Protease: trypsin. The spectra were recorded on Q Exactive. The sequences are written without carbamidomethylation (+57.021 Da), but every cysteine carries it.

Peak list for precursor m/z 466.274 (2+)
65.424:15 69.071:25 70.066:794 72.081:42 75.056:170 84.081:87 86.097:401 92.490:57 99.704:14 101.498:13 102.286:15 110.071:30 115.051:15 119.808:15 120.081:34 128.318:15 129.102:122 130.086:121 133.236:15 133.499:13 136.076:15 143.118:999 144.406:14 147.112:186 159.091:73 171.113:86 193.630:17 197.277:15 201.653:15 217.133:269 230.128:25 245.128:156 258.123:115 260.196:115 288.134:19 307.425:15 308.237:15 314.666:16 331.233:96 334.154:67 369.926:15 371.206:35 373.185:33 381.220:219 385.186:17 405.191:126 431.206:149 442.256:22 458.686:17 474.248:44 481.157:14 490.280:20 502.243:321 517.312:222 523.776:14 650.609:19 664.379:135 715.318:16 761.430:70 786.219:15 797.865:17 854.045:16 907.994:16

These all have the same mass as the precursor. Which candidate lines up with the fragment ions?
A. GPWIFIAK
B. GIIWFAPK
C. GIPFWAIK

It's C: GIPFWAIK. b and y ions matched to peaks: 2 for A, 4 for B and 8 for C.

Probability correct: 0.99
Peak identities: 147.112: y1, 260.196: y2, 331.233: y3, 517.312: y4, 664.379: y5, 761.430: y6, 381.220: y6^2, 171.113: b2, 129.102: y1-H2O, 130.086: y1-NH3, 143.118: a2, 217.133: internal-PF-CO, 230.128: internal-WA-CO, 245.128: internal-PF, 258.123: internal-WA, 334.154: internal-FW, 371.206: internal-WAI, 405.191: internal-FWA, 431.206: internal-PFW, 502.243: internal-PFWA, 70.066: Imm-P, 84.081: Imm-K-NH3, 86.097: Imm-L/I, 120.081: Imm-F, 159.091: Imm-W